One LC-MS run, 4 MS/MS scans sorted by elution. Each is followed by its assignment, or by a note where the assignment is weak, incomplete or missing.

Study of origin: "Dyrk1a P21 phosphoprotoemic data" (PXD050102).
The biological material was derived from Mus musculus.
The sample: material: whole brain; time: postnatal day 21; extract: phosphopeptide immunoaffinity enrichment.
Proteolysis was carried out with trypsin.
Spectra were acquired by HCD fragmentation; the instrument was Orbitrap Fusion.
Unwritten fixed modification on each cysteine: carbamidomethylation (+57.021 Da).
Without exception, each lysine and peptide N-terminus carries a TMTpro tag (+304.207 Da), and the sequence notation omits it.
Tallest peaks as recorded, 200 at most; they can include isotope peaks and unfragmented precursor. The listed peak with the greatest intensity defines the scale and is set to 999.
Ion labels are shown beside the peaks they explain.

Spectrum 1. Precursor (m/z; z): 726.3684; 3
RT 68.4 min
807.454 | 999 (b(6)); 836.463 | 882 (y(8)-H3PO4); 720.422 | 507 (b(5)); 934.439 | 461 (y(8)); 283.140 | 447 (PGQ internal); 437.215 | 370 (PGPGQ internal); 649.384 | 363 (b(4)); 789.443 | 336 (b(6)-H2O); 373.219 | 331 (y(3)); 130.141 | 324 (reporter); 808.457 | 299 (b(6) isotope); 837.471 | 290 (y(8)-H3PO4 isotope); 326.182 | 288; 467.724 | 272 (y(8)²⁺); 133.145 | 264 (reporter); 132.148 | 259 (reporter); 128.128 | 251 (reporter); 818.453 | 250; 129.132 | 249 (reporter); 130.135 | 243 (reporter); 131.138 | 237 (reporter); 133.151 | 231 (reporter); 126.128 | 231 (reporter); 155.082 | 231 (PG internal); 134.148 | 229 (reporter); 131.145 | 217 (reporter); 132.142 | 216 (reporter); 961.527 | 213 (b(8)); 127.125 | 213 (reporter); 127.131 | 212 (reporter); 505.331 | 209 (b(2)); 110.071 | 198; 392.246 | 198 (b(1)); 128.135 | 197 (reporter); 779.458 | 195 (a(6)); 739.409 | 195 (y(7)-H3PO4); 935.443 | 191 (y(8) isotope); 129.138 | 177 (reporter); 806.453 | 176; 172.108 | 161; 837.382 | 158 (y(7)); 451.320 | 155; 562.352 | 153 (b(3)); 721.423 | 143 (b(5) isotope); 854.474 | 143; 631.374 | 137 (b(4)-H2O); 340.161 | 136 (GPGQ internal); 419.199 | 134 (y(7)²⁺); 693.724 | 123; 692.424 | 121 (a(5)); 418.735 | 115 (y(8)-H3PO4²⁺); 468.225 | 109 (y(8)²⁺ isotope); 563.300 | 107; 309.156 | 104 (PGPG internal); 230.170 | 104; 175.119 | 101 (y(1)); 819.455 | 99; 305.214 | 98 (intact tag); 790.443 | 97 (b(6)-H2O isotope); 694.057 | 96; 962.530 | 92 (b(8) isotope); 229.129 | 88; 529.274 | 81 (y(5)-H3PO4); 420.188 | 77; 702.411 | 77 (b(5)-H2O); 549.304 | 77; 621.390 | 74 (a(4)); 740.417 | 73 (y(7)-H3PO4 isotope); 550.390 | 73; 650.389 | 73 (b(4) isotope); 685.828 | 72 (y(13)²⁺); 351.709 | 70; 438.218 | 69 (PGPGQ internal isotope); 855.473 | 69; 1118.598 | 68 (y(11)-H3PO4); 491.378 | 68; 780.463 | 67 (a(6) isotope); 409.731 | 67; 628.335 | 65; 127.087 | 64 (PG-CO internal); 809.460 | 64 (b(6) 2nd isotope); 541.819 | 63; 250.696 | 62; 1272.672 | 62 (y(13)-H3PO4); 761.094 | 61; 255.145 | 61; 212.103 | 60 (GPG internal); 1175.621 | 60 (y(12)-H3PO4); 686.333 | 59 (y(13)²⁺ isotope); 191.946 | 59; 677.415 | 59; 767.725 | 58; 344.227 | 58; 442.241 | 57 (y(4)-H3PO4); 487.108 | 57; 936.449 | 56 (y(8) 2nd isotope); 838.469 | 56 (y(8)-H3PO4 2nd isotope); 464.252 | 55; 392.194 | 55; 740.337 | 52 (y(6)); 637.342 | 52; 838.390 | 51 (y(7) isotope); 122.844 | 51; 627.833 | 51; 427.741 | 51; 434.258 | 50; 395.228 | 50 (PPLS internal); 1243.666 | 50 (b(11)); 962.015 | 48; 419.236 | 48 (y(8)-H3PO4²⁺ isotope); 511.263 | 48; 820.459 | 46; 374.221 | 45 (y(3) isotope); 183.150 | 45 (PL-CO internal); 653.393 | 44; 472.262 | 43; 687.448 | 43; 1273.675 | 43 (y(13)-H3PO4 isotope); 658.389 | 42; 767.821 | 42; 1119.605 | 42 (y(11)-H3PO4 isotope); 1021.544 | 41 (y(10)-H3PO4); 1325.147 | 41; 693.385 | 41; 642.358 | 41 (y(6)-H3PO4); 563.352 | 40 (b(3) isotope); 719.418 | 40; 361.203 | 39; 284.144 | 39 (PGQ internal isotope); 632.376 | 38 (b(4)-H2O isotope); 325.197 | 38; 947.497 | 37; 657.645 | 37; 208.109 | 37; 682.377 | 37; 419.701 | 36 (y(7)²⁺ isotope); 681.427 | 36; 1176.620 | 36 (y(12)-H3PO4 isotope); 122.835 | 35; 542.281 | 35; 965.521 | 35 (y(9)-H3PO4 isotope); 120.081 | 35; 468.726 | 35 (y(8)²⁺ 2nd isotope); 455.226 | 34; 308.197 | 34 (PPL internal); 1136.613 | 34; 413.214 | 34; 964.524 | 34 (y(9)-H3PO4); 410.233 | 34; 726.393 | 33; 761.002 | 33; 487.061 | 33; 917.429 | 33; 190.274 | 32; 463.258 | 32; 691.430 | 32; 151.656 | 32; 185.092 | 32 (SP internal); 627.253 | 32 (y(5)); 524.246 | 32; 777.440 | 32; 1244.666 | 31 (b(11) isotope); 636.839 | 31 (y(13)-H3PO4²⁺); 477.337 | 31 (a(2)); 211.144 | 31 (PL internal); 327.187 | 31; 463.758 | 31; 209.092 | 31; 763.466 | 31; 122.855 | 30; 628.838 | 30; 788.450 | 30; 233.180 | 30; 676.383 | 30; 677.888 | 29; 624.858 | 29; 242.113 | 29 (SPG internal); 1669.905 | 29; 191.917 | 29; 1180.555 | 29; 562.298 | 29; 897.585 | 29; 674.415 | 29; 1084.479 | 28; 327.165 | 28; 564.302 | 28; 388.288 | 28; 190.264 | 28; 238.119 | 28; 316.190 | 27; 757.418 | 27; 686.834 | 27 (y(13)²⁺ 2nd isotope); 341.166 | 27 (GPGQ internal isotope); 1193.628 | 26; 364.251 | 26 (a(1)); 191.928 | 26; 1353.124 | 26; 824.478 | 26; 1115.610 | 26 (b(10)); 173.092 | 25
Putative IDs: {"SIGSASPGPGQPPLSS[Phospho]PTR": "95%"}
Precursor mass error: -0.7 ppm
Intensity explained: 72%

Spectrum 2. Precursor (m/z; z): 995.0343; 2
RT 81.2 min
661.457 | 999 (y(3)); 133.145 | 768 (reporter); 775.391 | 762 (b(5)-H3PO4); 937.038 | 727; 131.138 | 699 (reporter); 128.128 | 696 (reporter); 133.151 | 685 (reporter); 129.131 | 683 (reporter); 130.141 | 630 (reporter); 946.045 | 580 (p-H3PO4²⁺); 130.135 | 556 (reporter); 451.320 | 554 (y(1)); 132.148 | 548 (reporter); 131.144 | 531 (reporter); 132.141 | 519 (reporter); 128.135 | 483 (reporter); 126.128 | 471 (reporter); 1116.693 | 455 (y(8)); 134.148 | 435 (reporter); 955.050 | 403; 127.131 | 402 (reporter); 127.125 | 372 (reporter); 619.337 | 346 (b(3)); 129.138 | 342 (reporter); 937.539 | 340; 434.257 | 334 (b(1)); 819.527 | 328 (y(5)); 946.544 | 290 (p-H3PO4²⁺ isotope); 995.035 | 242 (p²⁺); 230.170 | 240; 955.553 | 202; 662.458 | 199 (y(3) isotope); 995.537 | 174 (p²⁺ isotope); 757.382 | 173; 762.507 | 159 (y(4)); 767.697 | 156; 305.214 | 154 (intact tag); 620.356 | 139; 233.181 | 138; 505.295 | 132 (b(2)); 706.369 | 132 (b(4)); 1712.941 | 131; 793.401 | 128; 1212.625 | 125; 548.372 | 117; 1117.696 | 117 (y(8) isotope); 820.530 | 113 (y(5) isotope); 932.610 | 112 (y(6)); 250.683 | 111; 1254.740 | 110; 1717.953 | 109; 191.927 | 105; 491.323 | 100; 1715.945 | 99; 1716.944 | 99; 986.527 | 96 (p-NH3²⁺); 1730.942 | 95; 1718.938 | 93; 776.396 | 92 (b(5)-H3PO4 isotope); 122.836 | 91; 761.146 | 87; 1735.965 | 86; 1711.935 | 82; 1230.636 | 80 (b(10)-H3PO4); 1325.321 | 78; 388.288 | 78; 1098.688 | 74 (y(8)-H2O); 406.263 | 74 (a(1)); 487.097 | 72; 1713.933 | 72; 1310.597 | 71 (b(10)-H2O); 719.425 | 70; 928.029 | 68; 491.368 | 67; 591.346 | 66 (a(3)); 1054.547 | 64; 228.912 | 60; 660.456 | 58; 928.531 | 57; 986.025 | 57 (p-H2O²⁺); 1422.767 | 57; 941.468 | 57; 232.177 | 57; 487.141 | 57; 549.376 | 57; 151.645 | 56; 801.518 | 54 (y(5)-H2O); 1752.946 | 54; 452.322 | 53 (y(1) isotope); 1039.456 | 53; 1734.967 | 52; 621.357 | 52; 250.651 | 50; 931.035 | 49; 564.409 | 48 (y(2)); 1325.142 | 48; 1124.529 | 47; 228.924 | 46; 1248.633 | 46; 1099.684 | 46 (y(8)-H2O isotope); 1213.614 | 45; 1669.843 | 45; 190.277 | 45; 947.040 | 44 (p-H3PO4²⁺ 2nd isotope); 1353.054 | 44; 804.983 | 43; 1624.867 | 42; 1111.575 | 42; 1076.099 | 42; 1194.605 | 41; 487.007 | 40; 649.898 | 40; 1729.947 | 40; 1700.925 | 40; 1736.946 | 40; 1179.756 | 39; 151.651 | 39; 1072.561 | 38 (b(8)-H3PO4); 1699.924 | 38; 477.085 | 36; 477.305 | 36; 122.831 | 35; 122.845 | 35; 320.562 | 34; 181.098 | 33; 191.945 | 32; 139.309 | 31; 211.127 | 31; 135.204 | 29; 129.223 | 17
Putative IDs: {"EANSS[Phospho]PSLGTPLK": "90%", "EANSSPS[Phospho]LGTPLK": "5%"}
Precursor mass error: +3.2 ppm
Intensity explained: 70%
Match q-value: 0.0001

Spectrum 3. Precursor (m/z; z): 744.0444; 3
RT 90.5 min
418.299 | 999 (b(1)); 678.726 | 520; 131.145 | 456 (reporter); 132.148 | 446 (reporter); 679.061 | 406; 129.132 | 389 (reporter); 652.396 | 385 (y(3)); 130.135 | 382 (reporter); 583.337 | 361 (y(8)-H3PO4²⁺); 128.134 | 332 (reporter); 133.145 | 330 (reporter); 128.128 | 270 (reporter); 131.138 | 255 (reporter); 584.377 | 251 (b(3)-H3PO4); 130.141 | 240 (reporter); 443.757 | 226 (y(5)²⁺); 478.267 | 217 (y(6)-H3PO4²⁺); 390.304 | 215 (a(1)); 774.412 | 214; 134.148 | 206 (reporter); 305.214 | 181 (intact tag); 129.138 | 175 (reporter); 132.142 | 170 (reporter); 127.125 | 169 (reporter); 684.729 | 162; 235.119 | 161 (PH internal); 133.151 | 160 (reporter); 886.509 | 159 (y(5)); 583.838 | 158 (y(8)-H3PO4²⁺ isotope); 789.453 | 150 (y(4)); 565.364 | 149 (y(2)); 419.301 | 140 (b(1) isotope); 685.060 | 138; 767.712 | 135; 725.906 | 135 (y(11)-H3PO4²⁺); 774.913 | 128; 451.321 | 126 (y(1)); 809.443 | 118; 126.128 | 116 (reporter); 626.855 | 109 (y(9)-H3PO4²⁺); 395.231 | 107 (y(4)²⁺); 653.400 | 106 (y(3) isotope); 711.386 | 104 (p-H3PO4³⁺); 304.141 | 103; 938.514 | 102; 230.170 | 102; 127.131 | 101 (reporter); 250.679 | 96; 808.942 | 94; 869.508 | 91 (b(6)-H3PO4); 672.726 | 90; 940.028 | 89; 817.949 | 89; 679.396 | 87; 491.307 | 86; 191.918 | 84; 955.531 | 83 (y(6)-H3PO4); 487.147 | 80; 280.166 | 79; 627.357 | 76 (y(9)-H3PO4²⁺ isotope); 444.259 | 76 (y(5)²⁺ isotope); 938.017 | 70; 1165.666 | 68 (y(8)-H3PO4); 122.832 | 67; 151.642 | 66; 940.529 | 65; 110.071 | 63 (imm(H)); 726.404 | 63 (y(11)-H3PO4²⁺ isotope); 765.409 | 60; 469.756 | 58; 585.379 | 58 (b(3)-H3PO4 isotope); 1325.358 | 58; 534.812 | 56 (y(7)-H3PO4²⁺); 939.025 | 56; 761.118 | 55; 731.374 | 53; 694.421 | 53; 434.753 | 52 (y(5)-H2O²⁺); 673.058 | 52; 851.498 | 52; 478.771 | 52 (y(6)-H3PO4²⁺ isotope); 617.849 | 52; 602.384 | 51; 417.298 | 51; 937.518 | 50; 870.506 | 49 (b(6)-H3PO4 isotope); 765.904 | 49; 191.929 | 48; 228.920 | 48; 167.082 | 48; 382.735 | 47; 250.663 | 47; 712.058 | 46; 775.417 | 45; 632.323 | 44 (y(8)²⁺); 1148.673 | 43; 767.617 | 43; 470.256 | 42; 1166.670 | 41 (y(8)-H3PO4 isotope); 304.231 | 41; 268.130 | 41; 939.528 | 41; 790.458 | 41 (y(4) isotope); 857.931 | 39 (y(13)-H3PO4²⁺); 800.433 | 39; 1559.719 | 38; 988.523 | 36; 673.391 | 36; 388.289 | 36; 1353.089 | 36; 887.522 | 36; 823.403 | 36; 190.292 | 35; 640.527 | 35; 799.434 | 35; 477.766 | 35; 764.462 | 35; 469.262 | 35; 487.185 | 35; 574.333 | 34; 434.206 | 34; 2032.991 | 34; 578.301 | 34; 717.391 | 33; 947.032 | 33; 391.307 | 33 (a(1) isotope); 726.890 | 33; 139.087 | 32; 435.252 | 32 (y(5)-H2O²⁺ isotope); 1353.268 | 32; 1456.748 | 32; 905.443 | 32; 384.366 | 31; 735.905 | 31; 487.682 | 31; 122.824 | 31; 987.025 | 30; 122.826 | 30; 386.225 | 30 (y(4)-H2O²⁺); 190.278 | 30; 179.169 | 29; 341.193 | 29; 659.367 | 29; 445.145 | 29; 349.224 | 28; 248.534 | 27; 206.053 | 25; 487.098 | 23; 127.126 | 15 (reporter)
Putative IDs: {"LPS[Phospho]PTSPLS[Phospho]PHSNK": "70%", "LPSPT[Phospho]SPLS[Phospho]PHSNK": "15%", "LPSPTS[Phospho]PLS[Phospho]PHSNK": "10%"}

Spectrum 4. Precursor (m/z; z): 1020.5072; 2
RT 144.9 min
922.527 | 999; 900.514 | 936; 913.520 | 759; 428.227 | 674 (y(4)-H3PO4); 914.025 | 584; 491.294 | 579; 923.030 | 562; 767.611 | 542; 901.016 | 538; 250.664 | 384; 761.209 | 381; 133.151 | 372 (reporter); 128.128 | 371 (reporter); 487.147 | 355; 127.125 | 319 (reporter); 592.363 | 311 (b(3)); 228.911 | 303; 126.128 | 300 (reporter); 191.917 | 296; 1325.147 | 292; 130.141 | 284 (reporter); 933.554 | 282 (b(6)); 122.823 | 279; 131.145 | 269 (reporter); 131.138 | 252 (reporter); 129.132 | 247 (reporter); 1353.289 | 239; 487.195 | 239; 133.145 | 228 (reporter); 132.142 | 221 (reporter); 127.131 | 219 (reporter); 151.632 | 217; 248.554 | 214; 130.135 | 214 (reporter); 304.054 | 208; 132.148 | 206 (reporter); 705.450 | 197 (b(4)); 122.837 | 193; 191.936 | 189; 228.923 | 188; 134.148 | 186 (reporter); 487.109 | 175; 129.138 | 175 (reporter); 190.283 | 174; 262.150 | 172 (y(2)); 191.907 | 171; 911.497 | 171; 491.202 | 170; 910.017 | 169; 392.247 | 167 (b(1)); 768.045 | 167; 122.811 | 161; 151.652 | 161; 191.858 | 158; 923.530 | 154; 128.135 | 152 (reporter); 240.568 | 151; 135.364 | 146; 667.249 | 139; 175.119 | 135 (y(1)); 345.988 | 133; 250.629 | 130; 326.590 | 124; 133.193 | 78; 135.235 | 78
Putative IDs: {"SSLLLDT[Phospho]VTSIPS[Phospho]SR": "60%", "SSLLLDTVTS[Phospho]IPS[Phospho]SR": "20%", "SSLLLDTVT[Phospho]SIPS[Phospho]SR": "10%", "SSLLLDT[Phospho]VTSIPSS[Phospho]R": "5%"}